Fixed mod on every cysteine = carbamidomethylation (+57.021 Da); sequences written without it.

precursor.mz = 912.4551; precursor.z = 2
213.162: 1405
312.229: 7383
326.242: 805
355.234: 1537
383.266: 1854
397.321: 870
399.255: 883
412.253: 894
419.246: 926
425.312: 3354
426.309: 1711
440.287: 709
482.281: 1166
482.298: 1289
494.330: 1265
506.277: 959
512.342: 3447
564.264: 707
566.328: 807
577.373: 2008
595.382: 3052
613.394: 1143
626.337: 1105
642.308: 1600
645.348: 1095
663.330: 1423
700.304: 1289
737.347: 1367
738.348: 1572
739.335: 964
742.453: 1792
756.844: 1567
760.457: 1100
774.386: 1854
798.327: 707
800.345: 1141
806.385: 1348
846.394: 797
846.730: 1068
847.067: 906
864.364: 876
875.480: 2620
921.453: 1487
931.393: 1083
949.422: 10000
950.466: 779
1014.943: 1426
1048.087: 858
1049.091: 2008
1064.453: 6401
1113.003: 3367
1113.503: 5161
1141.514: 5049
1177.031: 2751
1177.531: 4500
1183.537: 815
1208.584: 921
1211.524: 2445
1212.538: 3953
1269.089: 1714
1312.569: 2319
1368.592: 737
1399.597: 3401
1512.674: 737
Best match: VIVLSTFDPDCASMLR [very high]
Elemental formula: C79H130N20O25S2
Calculated monoisotopic mass: 1822.8957 Da
Precursor mass error: -0.1 ppm
Matched intensity: 48%
Cleavages seen: 10 of 15
Observed mass: 1822.896 Da
Order not shown by the fragments: V1-I2, P9-D10, C11-A12, M14-R16
Explained peaks:
213.162: 1405 "b2"
312.229: 7383 "b3"
326.242: 805 "internal IVL"
355.234: 1537 "?"
383.266: 1854 "?"
397.321: 870 "a4"
399.255: 883 "?"
412.253: 894 "?"
419.246: 926 "y3"
425.312: 3354 "b4"
426.309: 1711 "?"
440.287: 709 "?"
482.281: 1166 "?"
482.298: 1289 "?"
494.330: 1265 "b5-H2O"
506.277: 959 "y4"
512.342: 3447 "b5"
564.264: 707 "?"
566.328: 807 "?"
577.373: 2008 "?"
595.382: 3052 "b6-H2O"
613.394: 1143 "b6"
626.337: 1105 "?"
642.308: 1600 "?"
645.348: 1095 "?"
663.330: 1423 "?"
700.304: 1289 "y12 2+"
737.347: 1367 "y6"
738.348: 1572 "?"
739.335: 964 "?"
742.453: 1792 "b7-H2O"
756.844: 1567 "y13 2+"
760.457: 1100 "b7"
774.386: 1854 "?"
798.327: 707 "?"
800.345: 1141 "?"
806.385: 1348 "y14 2+"
846.394: 797 "?"
846.730: 1068 "?"
847.067: 906 "?"
864.364: 876 "?"
875.480: 2620 "b8"
921.453: 1487 "?"
931.393: 1083 "?"
949.422: 10000 "y8"
950.466: 779 "?"
1014.943: 1426 "?"
1048.087: 858 "?"
1049.091: 2008 "?"
1064.453: 6401 "y9"
1113.003: 3367 "?"
1113.503: 5161 "?"
1141.514: 5049 "?"
1177.031: 2751 "?"
1177.531: 4500 "?"
1183.537: 815 "?"
1208.584: 921 "?"
1211.524: 2445 "y10"
1212.538: 3953 "?"
1269.089: 1714 "?"
1312.569: 2319 "y11"
1368.592: 737 "?"
1399.597: 3401 "y12"
1512.674: 737 "y13"

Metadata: Species sampled: Adineta vaga. Sample details: material: whole animal soluble protein extract. The protease here was trypsin. Data acquired on timsTOF Pro.